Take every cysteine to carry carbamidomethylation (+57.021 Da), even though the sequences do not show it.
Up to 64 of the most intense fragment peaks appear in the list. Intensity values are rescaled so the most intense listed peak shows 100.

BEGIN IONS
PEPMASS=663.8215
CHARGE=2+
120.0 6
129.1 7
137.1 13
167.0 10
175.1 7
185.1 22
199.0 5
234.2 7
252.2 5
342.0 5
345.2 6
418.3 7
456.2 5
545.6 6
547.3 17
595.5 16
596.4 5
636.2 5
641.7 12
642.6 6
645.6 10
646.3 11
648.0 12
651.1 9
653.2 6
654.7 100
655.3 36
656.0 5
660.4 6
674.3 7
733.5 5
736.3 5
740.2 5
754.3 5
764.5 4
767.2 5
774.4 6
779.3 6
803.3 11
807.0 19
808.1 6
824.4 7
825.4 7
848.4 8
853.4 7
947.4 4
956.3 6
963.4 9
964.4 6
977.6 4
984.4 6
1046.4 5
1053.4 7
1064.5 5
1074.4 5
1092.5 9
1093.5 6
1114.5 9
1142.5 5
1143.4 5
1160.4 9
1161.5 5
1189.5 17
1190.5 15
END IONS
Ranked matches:
1. R(+10.01)NNEETVMSAR(+10.01) 99%
Modifications: a heavy SILAC label on R1 and a heavy SILAC label on R11; Molecular formula: C38[13C]12H87N11[15N]8O20S; Monoisotopic mass: 1325.6261 Da; Backbone bonds with an ion: 8 of 10; Organism: Homo sapiens; Residues whose order the peaks leave open: N3-E4, S9-A10
Assigned peaks:
185.1: y1 +R(+10.01)
674.3: y6
803.3: y7 +E
1046.4: y9 +NE
1160.4: y10 +N
653.2: b5
754.3: b6 +T
853.4: b7 +V
984.4: b8 +M
456.2: y4-H2O
1143.4: y10-NH3
636.2: b5-NH3
736.3: b6-H2O
1053.4: b9-H2O
825.4: a7
1114.5: a10
654.7: p-H2O^2
1161.5: y10 M+1

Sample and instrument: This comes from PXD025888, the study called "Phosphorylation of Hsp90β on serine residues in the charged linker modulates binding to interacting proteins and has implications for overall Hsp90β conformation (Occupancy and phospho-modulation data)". The sample was obtained from Homo sapiens. Instrument = Orbitrap Fusion. Fragment tolerance: 0.5 m/z.